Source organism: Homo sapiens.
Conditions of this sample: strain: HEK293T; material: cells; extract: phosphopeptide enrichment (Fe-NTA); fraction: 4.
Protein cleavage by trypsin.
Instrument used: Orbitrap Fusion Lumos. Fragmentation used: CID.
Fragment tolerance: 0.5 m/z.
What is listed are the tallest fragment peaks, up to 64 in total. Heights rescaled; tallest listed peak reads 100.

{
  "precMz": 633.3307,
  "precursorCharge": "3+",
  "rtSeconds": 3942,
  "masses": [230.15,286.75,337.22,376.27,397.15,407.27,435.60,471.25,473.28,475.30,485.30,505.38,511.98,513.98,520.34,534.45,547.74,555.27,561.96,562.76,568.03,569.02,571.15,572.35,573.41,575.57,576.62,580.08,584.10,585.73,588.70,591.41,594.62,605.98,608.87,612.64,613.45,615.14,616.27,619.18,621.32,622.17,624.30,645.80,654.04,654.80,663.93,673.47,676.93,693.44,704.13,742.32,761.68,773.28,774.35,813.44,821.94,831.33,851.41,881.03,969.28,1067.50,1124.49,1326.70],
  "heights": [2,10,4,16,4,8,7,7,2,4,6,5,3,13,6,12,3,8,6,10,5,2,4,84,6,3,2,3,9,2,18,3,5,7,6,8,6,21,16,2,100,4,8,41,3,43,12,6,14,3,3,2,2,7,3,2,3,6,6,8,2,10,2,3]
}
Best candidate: [+229.1629]-S[+79.9663]PPLS[+79.9663]PVGTTPVK[+229.1629], probability 99%
Modified residues: a TMT 6/10/11-plex tag on the N-terminus, phosphorylation on S1, phosphorylation on S5 and a TMT 6/10/11-plex tag on K13
Elemental formula: C74[13C]8H140N16[15N]2O28P2
Calculated mass: 1896.9769 Da
Error: -3.5 ppm
Matched intensity: 50%
Bonds covered: 8 of 12
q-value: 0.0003
Observed mass: 1896.970 Da
Residues the ladder does not order: L4-V7
Peak labels: 286.75 [y3++], 337.22 [y4++], 376.27 [y1+], 397.15 [b1+], 407.27 [y6-H2O++], 475.30 [y2+], 513.98 [b8-H3PO4++], 534.45 [b7++], 562.76 [b8++], 572.35 [y3+], 573.41 [y3+ 13C], 591.41 [b3+], 615.14 [b10-H3PO4++], 645.80 [y10-H2O++ or y10-NH3++], 654.04 [y11-H3PO4++], 654.80 [y10++ or b10-H2O++], 663.93 [b10++], 673.47 [y4+], 773.28 [b5-H3PO4+], 1067.50 [b7+], 1124.49 [b8+], 1326.70 [b10+]